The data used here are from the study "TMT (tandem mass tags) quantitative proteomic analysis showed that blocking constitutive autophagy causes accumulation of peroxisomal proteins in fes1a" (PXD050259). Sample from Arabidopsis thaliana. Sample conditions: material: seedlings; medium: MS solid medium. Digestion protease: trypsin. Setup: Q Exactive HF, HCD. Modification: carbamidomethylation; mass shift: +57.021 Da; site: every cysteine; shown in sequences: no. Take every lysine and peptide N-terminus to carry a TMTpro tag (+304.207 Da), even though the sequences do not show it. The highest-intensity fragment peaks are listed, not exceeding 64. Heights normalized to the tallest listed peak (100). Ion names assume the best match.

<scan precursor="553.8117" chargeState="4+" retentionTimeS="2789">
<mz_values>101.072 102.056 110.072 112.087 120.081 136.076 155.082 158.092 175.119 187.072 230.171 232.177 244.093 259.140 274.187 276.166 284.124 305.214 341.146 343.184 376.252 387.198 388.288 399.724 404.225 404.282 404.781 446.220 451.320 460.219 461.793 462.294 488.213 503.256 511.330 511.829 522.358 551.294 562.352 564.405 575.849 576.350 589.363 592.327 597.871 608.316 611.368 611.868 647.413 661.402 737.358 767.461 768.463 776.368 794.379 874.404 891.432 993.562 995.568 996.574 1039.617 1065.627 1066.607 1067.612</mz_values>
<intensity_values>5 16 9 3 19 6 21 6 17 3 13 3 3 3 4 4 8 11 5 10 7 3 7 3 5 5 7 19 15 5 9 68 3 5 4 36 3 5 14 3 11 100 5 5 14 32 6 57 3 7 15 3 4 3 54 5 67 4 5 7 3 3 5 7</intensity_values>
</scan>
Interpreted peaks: 101.07 is Imm-Q, 102.06 is Imm-E, 112.09 is Imm-R-NH3, 120.08 is Imm-F, 155.08 is int(PG), 158.09 is y1-NH3, 175.12 is y1, 187.07 is int(GE), 244.09 is int(GEG), 259.14 is y2-NH3, 276.17 is y2, 284.12 is int(PGE), 305.21 is cleaved tag, 341.15 is int(PGEG), 376.25 is b1, 387.20 is y3-NH3, 404.23 is y3, 404.78 is b2++, 446.22 is y8++, 462.29 is b3++, 488.21 is int(PGEGF), 511.83 is b4++, 551.29 is y4, 576.35 is b5++, 608.32 is y5, 611.87 is b6++, 661.40 is b7++, 737.36 is y6, 776.37 is y7-H2O, 794.38 is y7, 874.40 is y8-NH3, 891.43 is y8
Top candidate: AKDVEAVPGEGFQTR (confident)
Modified residues: only the fixed ones | Mass error: +1.5 ppm | Bonds covered: 14 of 14 | Precursor neutral mass: 2211.218 Da